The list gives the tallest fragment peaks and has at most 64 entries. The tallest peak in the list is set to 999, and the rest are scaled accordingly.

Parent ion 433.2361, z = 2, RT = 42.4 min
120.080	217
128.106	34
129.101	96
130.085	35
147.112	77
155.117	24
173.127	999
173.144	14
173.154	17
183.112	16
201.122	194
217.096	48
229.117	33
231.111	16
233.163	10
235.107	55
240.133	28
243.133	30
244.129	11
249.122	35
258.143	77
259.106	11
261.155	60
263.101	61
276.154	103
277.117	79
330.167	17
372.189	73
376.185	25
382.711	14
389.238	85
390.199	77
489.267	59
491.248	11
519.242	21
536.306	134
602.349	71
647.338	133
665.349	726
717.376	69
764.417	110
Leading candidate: TVEFLEK - 90%
Mods: none
Elemental formula: C40H64N8O13
Precursor mass error: -1.9 ppm
Share of listed intensity explained: 87%
Backbone bonds with an ion: 6 of 6
Neutral mass: 864.458 Da
Residues the ladder does not order: none
Fragment matches: imm F = 120.08, y1-18 = 129.10, y1-17 = 130.09, y1 = 147.11, a2 = 173.13, b2-18 = 183.11, b2 = 201.12, int. VE = 229.12, int. LE = 243.13, int. EF-28 = 249.12, y2-18 = 258.14, int. EF-18 = 259.11, y2 = 276.15, int. EF = 277.12, b3 = 330.17, int. EFL-18 = 372.19, int. VEF = 376.19, y6(2+) = 382.71, y3 = 389.24, int. EFL = 390.20, int. VEFL = 489.27, int. EFLE = 519.24, y4 = 536.31, y5-18 = 647.34, y5 = 665.35, y6 = 764.42

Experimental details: Species in the dataset: Yarrowia lipolytica and Rhodotorula toruloides. Conditions of this sample: strain: IFO0880; material: cells; method: label-free data-dependent acquisition, Orbitrap Fusion Lumos. Proteins were digested with trypsin. Fragmentation = HCD.